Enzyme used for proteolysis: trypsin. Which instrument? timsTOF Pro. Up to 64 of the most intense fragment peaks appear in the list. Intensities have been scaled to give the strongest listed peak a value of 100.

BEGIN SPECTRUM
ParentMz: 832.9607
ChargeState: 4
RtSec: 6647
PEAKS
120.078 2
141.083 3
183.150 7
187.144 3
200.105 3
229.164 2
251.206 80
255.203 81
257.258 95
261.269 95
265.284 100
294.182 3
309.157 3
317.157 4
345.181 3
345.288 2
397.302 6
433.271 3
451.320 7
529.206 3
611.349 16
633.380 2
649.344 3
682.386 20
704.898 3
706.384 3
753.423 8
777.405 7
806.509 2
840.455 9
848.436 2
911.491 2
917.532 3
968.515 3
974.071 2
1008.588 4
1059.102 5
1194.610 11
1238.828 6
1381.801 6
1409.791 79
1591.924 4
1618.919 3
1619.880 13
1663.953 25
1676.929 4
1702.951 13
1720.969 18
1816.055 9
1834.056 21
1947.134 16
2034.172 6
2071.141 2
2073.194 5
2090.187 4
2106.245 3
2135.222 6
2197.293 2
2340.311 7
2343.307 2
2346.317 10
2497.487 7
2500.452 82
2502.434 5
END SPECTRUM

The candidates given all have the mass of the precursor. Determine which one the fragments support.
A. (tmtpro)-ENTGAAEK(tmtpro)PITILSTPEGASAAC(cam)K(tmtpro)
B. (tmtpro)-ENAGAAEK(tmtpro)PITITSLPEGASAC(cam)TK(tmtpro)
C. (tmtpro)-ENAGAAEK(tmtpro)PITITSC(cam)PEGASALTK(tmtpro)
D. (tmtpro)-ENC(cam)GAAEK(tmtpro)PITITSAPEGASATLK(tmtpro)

Answer: A ((tmtpro)-ENTGAAEK(tmtpro)PITILSTPEGASAAC(cam)K(tmtpro)). Matches (b and y ions) = 19 for A, 1 for B, 1 for C and 1 for D.

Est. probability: 99%
Assigned peaks:
451.320 y1
611.349 y2
682.386 y3
753.423 y4
840.455 y5
911.491 y6
968.515 y7
1194.610 y9
649.344 b3
777.405 b5
848.436 b6
1409.791 b8
1720.969 b11
1834.056 b12
917.532 b12^2
1947.134 b13
974.071 b13^2
2034.172 b14
2135.222 b15
1702.951 b11-H2O
1816.055 b12-H2O
1008.588 b14-H2O^2
1059.102 b15-H2O^2
2343.307 b17-H2O